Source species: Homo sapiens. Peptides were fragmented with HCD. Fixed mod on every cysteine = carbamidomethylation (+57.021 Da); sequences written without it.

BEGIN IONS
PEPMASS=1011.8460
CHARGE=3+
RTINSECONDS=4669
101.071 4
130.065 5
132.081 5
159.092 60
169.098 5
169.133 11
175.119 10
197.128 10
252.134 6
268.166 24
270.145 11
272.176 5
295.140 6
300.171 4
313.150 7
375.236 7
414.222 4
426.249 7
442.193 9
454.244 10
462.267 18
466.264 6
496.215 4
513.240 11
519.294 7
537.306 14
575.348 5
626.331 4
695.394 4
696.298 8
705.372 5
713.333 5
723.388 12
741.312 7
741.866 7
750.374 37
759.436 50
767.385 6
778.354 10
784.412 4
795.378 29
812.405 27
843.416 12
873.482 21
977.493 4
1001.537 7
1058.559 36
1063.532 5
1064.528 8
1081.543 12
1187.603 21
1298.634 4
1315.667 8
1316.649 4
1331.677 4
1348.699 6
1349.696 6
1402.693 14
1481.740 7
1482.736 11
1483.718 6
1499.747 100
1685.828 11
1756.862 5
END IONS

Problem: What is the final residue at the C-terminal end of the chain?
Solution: R, arginine.

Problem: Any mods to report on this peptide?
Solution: No, there is none to report.

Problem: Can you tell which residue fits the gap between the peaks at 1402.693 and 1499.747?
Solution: Observed 97.054, residue mass 97.053, matched to proline (P).

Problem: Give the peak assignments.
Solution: y_1 175.119; y_3 375.236; y_4 462.267; y_5 575.348; y_7 759.436; y_8 873.482; y_9 1001.537; y_10 1058.559; y_11 1187.603; y_12 1315.667; y_13 1402.693; y_14 1499.747; y_14++ 750.374; y_15 1685.828; y_15++ 843.416; y_16 1756.862; b_2 300.171; b_6 713.333; b_7 812.405; b_10 1081.543; b_13 1348.699; y_12-NH3 1298.634; y_14-H2O 1481.740; y_14-NH3++ 741.866; b_7-NH3 795.378; b_10-H2O 1063.532; b_13-NH3 1331.677; a_2 272.176; a_7 784.412; internal PA 169.098; internal VP-CO 169.133; internal VP 197.128; internal PAT-H2O 252.134; internal VPA 268.166; internal PAT 270.145; internal PSQ-H2O 295.140; internal PSQ 313.150; internal PSQE 442.193; internal PVAW 454.244; internal PATPV 466.264; internal PATPVA 537.306; immonium Q 101.071; immonium W 159.092; b_13 13C 1349.696; y_14-H2O 13C 1482.736

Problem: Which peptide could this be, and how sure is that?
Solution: WLNANNVPATPVAWPSQEGQNPSLSSIR [firm, 99%]

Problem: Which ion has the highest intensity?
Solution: m/z 1499.747: y_14, the last 14 residues (PSQEGQNPSLSSIR), charge 1+.

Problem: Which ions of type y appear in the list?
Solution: y1, y3, y4, y5, y7, y8, y9, y10, y11, y12, y13, y14, y15 and y16.